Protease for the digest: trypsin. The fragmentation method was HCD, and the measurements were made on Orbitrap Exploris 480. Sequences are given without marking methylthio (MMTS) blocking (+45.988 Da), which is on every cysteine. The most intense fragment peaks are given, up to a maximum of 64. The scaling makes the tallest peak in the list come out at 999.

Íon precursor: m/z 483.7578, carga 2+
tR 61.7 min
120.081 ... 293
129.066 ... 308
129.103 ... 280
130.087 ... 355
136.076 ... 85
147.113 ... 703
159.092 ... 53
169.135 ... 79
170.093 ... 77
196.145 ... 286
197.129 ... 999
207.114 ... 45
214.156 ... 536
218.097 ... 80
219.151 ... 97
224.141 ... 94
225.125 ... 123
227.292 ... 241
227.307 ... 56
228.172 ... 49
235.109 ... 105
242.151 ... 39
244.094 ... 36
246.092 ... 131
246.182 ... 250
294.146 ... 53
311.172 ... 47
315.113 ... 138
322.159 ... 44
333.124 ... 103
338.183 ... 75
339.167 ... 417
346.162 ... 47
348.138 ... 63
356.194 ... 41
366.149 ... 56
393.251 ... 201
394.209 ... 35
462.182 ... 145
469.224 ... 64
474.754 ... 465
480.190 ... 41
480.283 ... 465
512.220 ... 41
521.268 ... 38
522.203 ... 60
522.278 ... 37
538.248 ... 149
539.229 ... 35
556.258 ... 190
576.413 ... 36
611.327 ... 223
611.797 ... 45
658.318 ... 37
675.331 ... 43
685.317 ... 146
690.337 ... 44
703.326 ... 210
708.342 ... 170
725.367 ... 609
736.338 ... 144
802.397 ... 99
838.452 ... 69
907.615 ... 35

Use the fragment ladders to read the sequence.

The uncharged mass of the precursor at m/z 483.7578 (2+) is 965.501 Da.

Stepping through the y ions from the C-terminus, beginning from water plus a proton (19.018):
y1 147.113: +128.095 = K
y2 246.182: +99.069 = V
y3 393.251: +147.069 = F
y4 480.283: +87.032 = S
y5 611.327: +131.044 = M
y6 725.367: +114.040 = N
y7 838.452: +113.085 = L/I
Remainder from the last y ion to MH+: 128.06 = Q

b-ion ladder, read starting at the N-terminus, from a single proton (1.007):
b2 242.151: +241.144 = a gap consistent with L/I + Q
b3 356.194: +114.043 = N

Calculated mass 965.500 Da; matched peptide QINMSFVK. Caveat: nothing in these steps tells L from I.

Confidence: almost certain
Labelled peaks: y1 = 147.113, y2 = 246.182, y3 = 393.251, y4 = 480.283, y5 = 611.327, y6 = 725.367, y7 = 838.452, b2 = 242.151, b3 = 356.194, y1-H2O = 129.103, y1-NH3 = 130.087, y2-H2O = 228.172, y6-NH3 = 708.342, b2-H2O = 224.141, b2-NH3 = 225.125, b3-H2O = 338.183, b3-NH3 = 339.167, b4-H2O = 469.224, b5-H2O = 556.258, b6-H2O = 703.326, b7-H2O = 802.397, a2 = 214.156, prec-H2O++ = 474.754, internal-SF-CO = 207.114, internal-NM-CO = 218.097, internal-SF = 235.109, internal-NM = 246.092, internal-NMS-H2O = 315.113, internal-NMS = 333.124, internal-MSF-H2O = 348.138, internal-MSF = 366.149, internal-NMSF = 480.190, Imm-F = 120.081